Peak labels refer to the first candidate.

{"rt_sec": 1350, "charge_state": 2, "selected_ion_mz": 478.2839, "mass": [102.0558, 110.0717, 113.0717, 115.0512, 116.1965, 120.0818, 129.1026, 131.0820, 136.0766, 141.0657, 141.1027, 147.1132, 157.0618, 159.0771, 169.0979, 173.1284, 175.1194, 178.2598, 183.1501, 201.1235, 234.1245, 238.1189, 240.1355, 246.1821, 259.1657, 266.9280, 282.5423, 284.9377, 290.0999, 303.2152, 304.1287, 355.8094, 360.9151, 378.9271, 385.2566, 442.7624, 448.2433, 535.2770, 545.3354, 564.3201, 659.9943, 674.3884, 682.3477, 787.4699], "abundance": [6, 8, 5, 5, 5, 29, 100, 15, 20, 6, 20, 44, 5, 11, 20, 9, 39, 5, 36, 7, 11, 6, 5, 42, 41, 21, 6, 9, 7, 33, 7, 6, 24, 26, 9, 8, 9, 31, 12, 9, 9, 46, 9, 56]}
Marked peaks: 175.1194 = y1 +R, 303.2152 = y2 +K, 674.3884 = y5 +EIE, 787.4699 = y6 +I, 442.7624 = y7++ +P, 169.0979 = b2 +AP, 141.1027 = a2, 102.0558 = imm E
Candidate: APIEIEKR (firm, 99%)
Modified residues: none
Chemical formula: C42H74N12O13
Precursor error: +3.6 ppm
Intensity explained: 27%
From protein: Cell division protein FtsA (ftsA, A0A0B7GTF3)
Protein positions: 284-291
Neutral mass: 954.553 Da

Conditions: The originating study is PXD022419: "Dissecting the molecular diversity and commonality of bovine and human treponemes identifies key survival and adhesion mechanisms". The proteins underwent trypsin digestion. The mass spectrometer was Q Exactive.